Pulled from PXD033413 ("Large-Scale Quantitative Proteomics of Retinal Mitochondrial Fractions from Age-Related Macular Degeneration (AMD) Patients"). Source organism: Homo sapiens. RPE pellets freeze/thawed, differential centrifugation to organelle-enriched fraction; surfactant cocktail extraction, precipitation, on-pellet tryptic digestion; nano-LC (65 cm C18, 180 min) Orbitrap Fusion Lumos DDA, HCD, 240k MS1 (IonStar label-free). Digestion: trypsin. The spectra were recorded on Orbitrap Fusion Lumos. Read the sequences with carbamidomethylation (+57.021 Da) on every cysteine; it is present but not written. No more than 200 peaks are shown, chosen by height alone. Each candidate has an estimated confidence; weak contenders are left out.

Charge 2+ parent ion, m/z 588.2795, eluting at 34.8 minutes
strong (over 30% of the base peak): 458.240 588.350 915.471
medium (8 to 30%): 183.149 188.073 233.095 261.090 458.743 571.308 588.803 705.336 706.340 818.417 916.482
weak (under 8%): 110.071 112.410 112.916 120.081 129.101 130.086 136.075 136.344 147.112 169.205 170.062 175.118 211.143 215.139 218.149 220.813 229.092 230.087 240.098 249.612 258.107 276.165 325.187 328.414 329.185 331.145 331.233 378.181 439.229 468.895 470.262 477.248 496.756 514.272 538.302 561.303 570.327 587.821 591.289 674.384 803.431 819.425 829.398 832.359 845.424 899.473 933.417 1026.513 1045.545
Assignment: MEPLNNVCAK
Match confidence: firm, 99%
Also possible: none
Mods: only the fixed ones
Calculated monoisotopic mass: 1174.5475 Da
Mass error: -2.6 ppm
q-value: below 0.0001
Protein match: Chloride channel CLIC-like protein 1 (CLCC1, Q96S66)
Location: 247-256
Organism: Homo sapiens
Observed mass: 1174.544 Da
Assigned peaks: 458.240 -> y8^2, 915.471 -> y8, 233.095 -> a2, 705.336 -> y6, 916.482 -> y8+i, 261.090 -> b2, 458.743 -> y8^2+i, 818.417 -> y7, 183.149 -> int. PL-CO, 706.340 -> y6+i, 129.101 -> y1-H2O, 378.181 -> y3, 211.143 -> int. PL, 147.112 -> y1, 591.289 -> y5, 325.187 -> int. PLN, 819.425 -> y7+i, 218.149 -> y2, 477.248 -> y4, 1026.513 -> y9-H2O, 439.229 -> int. PLNN, 229.092 -> int. NN, 331.145 -> int. VCA, 130.086 -> y1-NH3